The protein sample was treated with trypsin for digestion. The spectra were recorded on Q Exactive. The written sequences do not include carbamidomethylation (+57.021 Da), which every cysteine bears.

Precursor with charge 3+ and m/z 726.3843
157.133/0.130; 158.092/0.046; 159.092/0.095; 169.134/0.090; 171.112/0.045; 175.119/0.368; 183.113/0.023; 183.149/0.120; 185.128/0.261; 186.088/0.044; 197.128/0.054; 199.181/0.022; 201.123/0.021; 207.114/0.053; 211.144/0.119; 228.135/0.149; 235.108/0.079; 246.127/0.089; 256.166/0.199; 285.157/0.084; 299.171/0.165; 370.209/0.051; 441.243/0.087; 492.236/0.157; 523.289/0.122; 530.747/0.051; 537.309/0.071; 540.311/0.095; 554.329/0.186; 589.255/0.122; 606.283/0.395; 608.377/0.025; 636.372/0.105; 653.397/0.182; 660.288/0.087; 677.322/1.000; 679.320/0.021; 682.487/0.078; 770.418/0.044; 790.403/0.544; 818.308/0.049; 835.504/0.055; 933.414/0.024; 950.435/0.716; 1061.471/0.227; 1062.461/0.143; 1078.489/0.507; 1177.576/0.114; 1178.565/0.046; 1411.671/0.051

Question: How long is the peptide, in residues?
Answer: Number of residues: 20.

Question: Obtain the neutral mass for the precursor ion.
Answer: By the relation M = (m/z − 1.00728) × 3, M is 2176.131 Da.

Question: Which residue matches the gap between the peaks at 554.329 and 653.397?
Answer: The gap equals 99.068 and corresponds to valine (V), which has a residue mass of 99.068.

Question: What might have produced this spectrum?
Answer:
  IAALNAVISFVQCLANSTER, probability 99%

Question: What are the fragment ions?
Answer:
- y(6), 677.32
- y(8), 950.44
- y(7), 790.40
- y(9), 1078.49
- y(5), 606.28
- y(1), 175.12
- b(2), 185.13
- y(9)-NH3, 1061.47
- b(3), 256.17
- b(6), 554.33
- b(7), 653.40
- internal ALN, 299.17
- y(4), 492.24
- internal LN, 228.14
- a(2), 157.13
- y(5)-NH3, 589.26
- b(7)-NH3, 636.37
- y(6)-NH3, 660.29
- internal NAV, 285.16
- internal SF, 235.11
- b(6)-NH3, 537.31
- b(9)-H2O, 835.50
- internal SF-CO, 207.11
- internal AALN, 370.21
- y(12), 1411.67
- y(9)-H2O^2+, 530.75
- y(1)-NH3, 158.09
- internal AV, 171.11
- internal NA, 186.09
- y(8)-NH3, 933.41
- internal IS-H2O, 183.11
- internal IS, 201.12

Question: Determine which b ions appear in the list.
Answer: b2, b3, b6 and b7.

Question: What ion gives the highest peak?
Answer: m/z 677.322 corresponds to y(6), i.e. the last 6 residues (ANSTER), charge 1+.

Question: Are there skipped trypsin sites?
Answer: None were missed.